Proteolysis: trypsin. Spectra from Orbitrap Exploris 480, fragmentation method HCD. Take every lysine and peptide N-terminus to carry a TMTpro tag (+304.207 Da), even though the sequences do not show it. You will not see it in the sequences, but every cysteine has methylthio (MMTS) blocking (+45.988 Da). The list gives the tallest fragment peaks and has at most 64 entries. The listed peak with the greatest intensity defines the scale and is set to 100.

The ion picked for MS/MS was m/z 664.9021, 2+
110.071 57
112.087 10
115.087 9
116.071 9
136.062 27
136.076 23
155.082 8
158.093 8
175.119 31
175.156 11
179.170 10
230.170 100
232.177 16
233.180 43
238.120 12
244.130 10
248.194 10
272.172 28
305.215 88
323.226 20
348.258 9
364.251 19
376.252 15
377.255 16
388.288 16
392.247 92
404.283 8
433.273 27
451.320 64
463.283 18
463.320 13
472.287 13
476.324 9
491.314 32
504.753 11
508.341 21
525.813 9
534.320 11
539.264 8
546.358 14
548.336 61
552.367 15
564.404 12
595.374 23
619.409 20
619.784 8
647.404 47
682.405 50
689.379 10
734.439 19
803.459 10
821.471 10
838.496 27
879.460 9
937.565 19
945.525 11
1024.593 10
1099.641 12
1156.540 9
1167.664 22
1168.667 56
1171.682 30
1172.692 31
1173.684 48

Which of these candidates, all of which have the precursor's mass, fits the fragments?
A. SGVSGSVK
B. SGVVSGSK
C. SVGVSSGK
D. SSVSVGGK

Choice C, SVGVSSGK.

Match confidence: 99%
What each peak is: y1 +K 451.320, y2 +G 508.341, y3 +S 595.374, y4 +S 682.405, y6 +GV 838.496, y7 +V 937.565, b1 +S 392.247, b2 +V 491.314, b3 +G 548.336, b4 +V 647.404, b5 +S 734.439, b6 +S 821.471, b6-H2O 803.459, a1 364.251, a2 463.320, a4 619.409, int(GVS) 244.130, intact tag 305.215